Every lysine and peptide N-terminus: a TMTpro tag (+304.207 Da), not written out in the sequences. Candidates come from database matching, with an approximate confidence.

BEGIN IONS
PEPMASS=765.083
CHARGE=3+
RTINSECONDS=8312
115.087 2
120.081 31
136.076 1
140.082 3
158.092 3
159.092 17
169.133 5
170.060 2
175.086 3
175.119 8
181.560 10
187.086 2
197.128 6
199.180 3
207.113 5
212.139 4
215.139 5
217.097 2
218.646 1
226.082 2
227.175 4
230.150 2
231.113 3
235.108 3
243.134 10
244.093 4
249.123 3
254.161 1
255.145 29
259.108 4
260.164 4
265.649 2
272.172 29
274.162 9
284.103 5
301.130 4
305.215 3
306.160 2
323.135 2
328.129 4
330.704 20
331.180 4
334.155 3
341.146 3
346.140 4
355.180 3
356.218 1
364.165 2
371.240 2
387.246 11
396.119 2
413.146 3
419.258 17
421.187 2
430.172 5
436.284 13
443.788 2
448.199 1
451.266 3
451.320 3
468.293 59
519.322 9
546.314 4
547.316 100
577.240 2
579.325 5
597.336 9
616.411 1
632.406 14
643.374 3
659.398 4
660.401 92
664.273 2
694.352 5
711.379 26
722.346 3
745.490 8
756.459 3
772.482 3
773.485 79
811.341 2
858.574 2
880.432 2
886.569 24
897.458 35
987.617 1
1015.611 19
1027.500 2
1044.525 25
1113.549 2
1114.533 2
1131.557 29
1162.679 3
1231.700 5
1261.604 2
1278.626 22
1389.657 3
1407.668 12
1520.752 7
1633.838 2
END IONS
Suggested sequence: NQLLLEFSFWNEPVPR (confidence 0.99)
Theoretical neutral mass: 2292.2227 Da
Share of listed intensity explained: 85%
Protein match: Protein NipSnap homolog 2 (NIPSNAP2, O75323)
Protein positions: 166-181
Species: Homo sapiens
Stretches of unproven order: none
Fragment annotation: 175.119: y(1)+, 272.172: y(2)+, 371.240: y(3)+, 468.293: y(4)+, 597.336: y(5)+, 711.379: y(6)+, 897.458: y(7)+, 1044.525: y(8)+, 1131.557: y(9)+, 1278.626: y(10)+, 1407.668: y(11)+, 1520.752: y(12)+, 1633.838: y(13)+, 419.258: b(1)+, 547.316: b(2)+, 660.401: b(3)+, 773.485: b(4)+, 886.569: b(5)+, 1015.611: b(6)+, 1162.679: b(7)+, 158.092: y(1)-NH3+, 254.161: y(2)-H2O+, 255.145: y(2)-NH3+, 451.266: y(4)-NH3+, 579.325: y(5)-H2O+, 694.352: y(6)-NH3+, 880.432: y(7)-NH3+, 1027.500: y(8)-NH3+, 1113.549: y(9)-H2O+, 1114.533: y(9)-NH3+, 1261.604: y(10)-NH3+, 1389.657: y(11)-H2O+, 643.374: b(3)-NH3+, 756.459: b(4)-NH3+, 1231.700: b(8)-H2O+, 519.322: a(2)+, 632.406: a(3)+, 745.490: a(4)+, 858.574: a(5)+, 987.617: a(6)+, 169.133: internal-PV-CO, 197.128: internal-PV, 199.180: internal-LL-CO, 207.113: internal-FS-CO, 215.139: internal-LE-CO, 217.097: internal-FS-H2O, 226.082: internal-NE-H2O, 227.175: internal-LL, 235.108: internal-FS, 243.134: internal-LE, 244.093: internal-NE, 301.130: internal-WN, 306.160: internal-FW-CO, 323.135: internal-NEP-H2O, 334.155: internal-FW, 341.146: internal-NEP, 356.218: internal-LLE, 421.187: internal-SFW, 430.172: internal-WNE, 448.199: internal-FWN, 577.240: internal-FWNE, 120.081: immonium F, 159.092: immonium W, 305.215: cleaved tag

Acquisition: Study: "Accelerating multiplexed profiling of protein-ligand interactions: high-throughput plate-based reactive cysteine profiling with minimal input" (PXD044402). Biological source: Homo sapiens. The sample: strain: HEK293T; material: cell lysate; extract: DBIA-labelled cysteine peptides, streptavidin enrichment. Proteolytic enzyme: trypsin. Measured on Orbitrap Eclipse (HCD).